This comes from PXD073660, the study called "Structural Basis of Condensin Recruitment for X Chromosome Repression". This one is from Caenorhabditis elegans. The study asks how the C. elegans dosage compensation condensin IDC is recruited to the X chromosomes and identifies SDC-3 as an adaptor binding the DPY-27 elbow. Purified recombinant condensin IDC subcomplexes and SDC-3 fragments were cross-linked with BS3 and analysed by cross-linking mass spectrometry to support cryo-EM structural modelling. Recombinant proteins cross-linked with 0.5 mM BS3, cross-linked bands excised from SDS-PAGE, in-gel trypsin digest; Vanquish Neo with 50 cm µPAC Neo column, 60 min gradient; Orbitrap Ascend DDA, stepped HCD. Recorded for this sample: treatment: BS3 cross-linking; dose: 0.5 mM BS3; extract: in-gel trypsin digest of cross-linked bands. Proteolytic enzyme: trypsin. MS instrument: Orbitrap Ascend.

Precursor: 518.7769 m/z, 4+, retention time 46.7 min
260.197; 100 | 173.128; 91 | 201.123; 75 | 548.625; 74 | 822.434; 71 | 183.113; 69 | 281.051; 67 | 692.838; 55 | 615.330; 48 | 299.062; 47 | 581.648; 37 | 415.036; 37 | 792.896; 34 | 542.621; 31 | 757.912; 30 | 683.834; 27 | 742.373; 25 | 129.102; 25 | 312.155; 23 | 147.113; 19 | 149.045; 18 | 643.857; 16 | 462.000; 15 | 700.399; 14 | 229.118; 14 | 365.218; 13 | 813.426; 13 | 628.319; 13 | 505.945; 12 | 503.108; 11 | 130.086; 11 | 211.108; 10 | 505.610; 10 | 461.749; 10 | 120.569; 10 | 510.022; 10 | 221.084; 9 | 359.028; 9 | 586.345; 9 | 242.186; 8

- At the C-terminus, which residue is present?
  K, that is, lysine.

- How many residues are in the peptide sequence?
  Residues: 18.

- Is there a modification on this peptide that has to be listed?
  None.

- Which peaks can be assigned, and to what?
  260.197 (y2) | 201.123 (a2) | 548.625 (y14+++) | 822.434 (y14++) | 615.330 (y16+++) | 581.648 (y15+++) | 757.912 (y13++) | 129.102 (y1-H2O) | 312.155 (b3-H2O) | 147.113 (y1) | 643.857 (y11++) | 462.000 (y16++++ isotope) | 700.399 (y12++) | 229.118 (b2) | 813.426 (y14-H2O++) | 505.945 (y13+++ isotope) | 130.086 (y1-NH3) | 211.108 (b2-H2O) | 505.610 (y13+++) | 461.749 (y16++++) | 586.345 (y10++) | 242.186 (y2-H2O)

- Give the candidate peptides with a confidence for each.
  EVTVEDLDEKRAQIADLK
Confidence: 0.99